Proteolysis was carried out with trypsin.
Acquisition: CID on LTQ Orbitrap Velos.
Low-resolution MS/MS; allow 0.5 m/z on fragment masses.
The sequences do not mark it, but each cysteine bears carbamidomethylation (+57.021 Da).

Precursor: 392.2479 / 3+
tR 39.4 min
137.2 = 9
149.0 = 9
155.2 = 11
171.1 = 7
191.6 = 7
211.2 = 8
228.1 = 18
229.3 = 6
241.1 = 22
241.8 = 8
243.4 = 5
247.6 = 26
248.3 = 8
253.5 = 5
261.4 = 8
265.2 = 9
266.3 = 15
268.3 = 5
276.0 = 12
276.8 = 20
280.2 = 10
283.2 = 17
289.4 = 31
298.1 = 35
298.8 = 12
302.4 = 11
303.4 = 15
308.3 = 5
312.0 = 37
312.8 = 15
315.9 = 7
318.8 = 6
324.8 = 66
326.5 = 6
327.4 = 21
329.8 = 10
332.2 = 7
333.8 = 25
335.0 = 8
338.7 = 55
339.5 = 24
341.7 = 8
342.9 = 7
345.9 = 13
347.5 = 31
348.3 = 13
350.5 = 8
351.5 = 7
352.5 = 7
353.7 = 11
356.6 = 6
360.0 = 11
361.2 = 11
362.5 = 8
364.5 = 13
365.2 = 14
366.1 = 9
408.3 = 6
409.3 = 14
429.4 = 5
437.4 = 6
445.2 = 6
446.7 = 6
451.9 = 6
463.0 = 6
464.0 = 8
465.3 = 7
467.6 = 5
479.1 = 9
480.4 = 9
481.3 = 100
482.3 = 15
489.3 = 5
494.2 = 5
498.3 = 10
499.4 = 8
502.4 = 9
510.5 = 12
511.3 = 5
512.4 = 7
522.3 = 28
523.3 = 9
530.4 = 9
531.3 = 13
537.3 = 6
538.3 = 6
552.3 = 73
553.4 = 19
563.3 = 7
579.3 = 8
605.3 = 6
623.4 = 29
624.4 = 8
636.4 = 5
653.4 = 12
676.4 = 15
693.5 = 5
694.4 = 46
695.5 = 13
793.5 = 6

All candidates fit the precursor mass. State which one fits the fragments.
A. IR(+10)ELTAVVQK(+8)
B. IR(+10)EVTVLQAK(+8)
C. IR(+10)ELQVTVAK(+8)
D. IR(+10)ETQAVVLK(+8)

Pick A, IR(+10)ELTAVVQK(+8).

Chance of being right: 0.99
Fragment annotation: {"y1": 155.2, "y5 2+": 276.8, "b2": 280.2, "y2": 283.2, "b5 2+": 312.0, "y6 2+": 327.4, "b6-H2O 2+": 338.7, "b6 2+": 347.5, "y3-NH3": 365.2, "b3": 409.3, "y4": 481.3, "y4 isotope": 482.3, "b4": 522.3, "b4 isotope": 523.3, "y9 2+": 531.3, "y5": 552.3, "y5 isotope": 553.4, "b5": 623.4, "b5 isotope": 624.4, "y6": 653.4, "b6-H2O": 676.4, "b6": 694.4, "b6 isotope": 695.5, "b7": 793.5}